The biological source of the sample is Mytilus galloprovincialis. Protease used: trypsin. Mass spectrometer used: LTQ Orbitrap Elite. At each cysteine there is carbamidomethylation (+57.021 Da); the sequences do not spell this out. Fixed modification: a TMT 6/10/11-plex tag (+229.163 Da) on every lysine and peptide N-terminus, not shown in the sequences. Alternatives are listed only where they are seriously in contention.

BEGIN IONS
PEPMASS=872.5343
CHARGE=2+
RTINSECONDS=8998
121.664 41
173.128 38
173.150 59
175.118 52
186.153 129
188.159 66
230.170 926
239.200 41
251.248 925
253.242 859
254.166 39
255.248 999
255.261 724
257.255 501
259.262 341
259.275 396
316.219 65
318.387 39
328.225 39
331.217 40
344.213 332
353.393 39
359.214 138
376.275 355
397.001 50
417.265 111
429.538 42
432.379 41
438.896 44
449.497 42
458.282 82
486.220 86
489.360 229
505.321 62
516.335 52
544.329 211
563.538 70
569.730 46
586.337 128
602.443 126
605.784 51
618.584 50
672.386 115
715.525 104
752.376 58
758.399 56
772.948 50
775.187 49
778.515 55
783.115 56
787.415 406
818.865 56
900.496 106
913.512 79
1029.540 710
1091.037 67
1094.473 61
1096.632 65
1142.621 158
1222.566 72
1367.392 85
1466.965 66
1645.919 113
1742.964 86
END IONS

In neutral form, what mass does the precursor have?
The value is 1743.054 Da, the product of (m/z − 1.00728) and 2.

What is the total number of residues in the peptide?
The peptide is 11 residues long.

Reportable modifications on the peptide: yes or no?
Modifications to report: none.

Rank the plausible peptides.
  NTVQDLEIIIK [0.99]

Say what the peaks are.
376.275 = y1, 489.360 = y2, 602.443 = y3, 715.525 = y4, 344.213 = b1, 544.329 = b3, 672.386 = b4, 787.415 = b5, 900.496 = b6, 1029.540 = b7, 1142.621 = b8, 316.219 = a1, 417.265 = a2, 516.335 = a3, 486.220 = int(QDLE), 230.170 = tag ion

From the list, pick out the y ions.
y1, y2, y3 and y4.

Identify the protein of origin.
Protocadherin Fat 4 (MGAL_10B063064, A0A8B6DLH2), residues 367 to 377.

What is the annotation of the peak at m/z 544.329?
Ion b3 is the peak at m/z 544.329: the first 3 residues (NTV), charge 1+.